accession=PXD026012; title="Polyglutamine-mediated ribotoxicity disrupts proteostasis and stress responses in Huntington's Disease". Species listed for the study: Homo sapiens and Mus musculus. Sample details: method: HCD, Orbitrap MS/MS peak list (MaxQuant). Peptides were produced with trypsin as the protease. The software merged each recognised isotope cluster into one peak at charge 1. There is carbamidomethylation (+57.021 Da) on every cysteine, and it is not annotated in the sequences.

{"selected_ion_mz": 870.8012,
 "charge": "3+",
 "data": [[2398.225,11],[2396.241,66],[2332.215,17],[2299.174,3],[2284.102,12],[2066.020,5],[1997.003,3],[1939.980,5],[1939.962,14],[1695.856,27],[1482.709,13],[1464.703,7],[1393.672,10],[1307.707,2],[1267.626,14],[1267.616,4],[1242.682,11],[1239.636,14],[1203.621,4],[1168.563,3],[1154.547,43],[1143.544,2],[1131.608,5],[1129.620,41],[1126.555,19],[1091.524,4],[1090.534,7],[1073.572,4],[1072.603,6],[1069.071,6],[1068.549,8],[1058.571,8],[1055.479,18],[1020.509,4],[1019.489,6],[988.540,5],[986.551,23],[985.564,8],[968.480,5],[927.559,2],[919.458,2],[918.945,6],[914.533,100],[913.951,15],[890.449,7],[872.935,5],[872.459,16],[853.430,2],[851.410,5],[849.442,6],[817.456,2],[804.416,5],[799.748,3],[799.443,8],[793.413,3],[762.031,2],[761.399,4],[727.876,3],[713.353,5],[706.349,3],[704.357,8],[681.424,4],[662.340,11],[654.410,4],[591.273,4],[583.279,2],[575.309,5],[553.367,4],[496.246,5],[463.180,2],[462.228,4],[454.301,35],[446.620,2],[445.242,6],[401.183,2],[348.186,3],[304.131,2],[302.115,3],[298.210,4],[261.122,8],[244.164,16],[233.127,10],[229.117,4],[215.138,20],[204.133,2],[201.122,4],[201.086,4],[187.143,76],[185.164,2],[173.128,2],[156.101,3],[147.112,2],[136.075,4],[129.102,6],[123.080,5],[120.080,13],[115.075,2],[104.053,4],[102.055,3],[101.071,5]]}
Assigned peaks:
m/z 914.533: y8
m/z 187.143: a2
m/z 2396.241: y22
m/z 1129.620: y11
m/z 454.301: y4
m/z 215.138: b2
m/z 244.164: y2
m/z 120.080: imm(F)
m/z 233.127: int PY-CO
m/z 261.122: int PY
m/z 985.564: y9
m/z 704.357: int PYSDKL
m/z 1072.603: y10
m/z 129.102: y1-H2O
m/z 201.122: int TV
m/z 1020.509: b19-H2O^2+
m/z 654.410: y6
m/z 136.075: imm(Y)
m/z 104.053: imm(M)
m/z 591.273: int PYSDK
m/z 553.367: y5
m/z 2299.174: y21
m/z 173.128: int TV-CO
m/z 304.131: int GM[Oxidation]V
m/z 463.180: int PYSD
m/z 147.112: y1
Rank 1: TIPYSDKLFGM[Oxidation]VLGSAPYTVPLPK
Probability: 90%
Chemical formula: C123H192N26O34S | Precursor mass error: +0.1 ppm | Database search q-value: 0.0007 | Measured neutral mass: 2609.382 Da